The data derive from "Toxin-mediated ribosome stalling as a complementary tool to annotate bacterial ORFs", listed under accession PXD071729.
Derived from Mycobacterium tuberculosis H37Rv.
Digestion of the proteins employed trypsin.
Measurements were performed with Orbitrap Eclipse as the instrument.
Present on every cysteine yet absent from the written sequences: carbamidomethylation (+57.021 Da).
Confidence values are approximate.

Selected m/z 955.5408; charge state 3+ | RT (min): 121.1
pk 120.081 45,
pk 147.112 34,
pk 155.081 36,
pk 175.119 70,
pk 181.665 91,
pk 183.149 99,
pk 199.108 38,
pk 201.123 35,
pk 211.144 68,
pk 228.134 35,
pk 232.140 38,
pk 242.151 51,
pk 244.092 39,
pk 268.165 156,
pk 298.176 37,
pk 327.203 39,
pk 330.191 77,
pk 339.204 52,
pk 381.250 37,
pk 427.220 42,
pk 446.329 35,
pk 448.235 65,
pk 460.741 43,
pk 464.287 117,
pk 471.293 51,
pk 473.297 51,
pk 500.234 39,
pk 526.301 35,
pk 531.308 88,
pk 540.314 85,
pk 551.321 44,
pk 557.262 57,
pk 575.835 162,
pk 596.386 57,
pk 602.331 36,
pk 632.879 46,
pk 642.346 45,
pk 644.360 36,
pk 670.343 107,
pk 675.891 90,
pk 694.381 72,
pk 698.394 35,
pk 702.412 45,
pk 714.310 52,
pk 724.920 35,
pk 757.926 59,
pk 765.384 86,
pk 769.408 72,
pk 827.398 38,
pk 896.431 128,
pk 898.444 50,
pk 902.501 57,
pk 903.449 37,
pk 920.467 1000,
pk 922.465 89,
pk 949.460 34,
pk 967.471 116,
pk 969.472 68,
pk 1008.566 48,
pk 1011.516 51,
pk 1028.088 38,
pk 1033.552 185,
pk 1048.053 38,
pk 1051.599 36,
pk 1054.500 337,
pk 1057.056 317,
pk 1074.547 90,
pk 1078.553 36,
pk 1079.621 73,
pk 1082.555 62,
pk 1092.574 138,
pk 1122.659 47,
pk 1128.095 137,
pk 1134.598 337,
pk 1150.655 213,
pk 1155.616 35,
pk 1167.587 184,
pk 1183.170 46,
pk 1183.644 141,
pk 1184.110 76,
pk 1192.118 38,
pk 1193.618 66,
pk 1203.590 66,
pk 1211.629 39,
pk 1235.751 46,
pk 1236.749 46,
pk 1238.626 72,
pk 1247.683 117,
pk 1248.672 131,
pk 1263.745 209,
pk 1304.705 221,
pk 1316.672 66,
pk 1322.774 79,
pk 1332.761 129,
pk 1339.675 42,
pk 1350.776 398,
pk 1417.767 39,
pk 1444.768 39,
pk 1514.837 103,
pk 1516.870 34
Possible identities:
1) VGAVLRPEVSAALSPLGLTLPEFVCLR, probability 99%
Chemical formula: C130H218N34O36S
Precursor mass error: +0.4 ppm
Intensity explained: 49%
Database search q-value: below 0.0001
Protein: HTH-type transcriptional repressor Rv2887 (Rv2887, P9WME9)
Location: 16-42
Species: Mycobacterium tuberculosis
Precursor neutral mass: 2863.601 Da
Matched peaks: 120.08 F immonium; 175.12 y1; 183.15 internal-PL-28; 201.12 internal-LS; 211.14 internal-PL; 228.13 b3; 268.17 internal-PLG; 298.18 internal-LSP; 327.20 b4; 381.25 internal-PLGL; 448.24 y3; 460.74 y7(2+); 531.31 b11-18(2+); 540.31 b11(2+); 575.84 b12(2+); 596.39 b6; 675.89 b14(2+); 757.93 y13(2+); 903.45 y7-17; 920.47 y7; 1033.55 y8; 1079.62 b11; 1122.66 a12; 1134.60 y9; 1150.66 b12; 1235.75 a13; 1236.75 a13 13C; 1247.68 y10; 1263.75 b13; 1304.71 y11; 1322.77 a14; 1332.76 b14-18; 1350.78 b14; 1514.84 y13
Probably mixed in: QDAAEQALAALNESDTAISAMYEQLGR, 3+, precursor 956.12. Ions: 232.14 y2; 244.09 b2; 714.31 b7; 765.38 y6; 896.43 y7; 967.47 y8; 1054.50 y9; 1082.56 b11; 1167.59 y10; 1238.63 y11; 1339.68 y12